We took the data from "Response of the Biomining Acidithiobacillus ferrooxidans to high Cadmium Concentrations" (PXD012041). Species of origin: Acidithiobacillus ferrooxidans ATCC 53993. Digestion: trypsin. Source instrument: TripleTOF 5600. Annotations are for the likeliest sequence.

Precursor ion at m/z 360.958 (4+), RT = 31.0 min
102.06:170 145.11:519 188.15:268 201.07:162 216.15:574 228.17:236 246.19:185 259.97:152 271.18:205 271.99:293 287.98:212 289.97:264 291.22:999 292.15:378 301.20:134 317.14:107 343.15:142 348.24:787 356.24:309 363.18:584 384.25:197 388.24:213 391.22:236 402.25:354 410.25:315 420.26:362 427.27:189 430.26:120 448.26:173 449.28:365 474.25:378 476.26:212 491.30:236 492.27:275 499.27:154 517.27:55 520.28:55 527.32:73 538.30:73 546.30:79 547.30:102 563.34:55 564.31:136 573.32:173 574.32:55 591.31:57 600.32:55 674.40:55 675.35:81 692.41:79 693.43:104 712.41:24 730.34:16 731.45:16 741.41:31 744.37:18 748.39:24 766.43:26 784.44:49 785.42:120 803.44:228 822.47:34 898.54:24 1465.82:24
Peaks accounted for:
- y(1) +K[+144.1021], 291.22
- y(2) +G, 348.24
- y(3) +T, 449.28
- y(4) +D, 564.31
- b(1) +[+144.1021]-A, 216.15
- b(2) +M[+15.9949], 363.18
- b(3) +L, 476.26
- b(7)²⁺, 547.30
- y(4)-H2O, 546.30
- y(5)-NH3²⁺, 410.25
- b(5)-H2O²⁺, 430.26
- a(1), 188.15
- internal EK[+144.1021]D, 517.27
- imm E, 102.06
- whole tag, 145.11
Ranking:
  [+144.1021]-AM[+15.9949]LEK[+144.1021]DTGK[+144.1021] (high)
Modifications: an iTRAQ 4-plex tag on the N-terminus, oxidation on M2, an iTRAQ 4-plex tag on K5 and an iTRAQ 4-plex tag on K9
Calculated monoisotopic mass: 1439.8019 Da
Bonds covered: 7 of 8
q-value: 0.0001
From protein: Rusticyanin (rus, B7JAQ0)
Protein positions: 49-57
Protein's organism: Acidithiobacillus ferrooxidans
Measured neutral mass: 1439.803 Da
Residues whose order the peaks leave open: E4-K5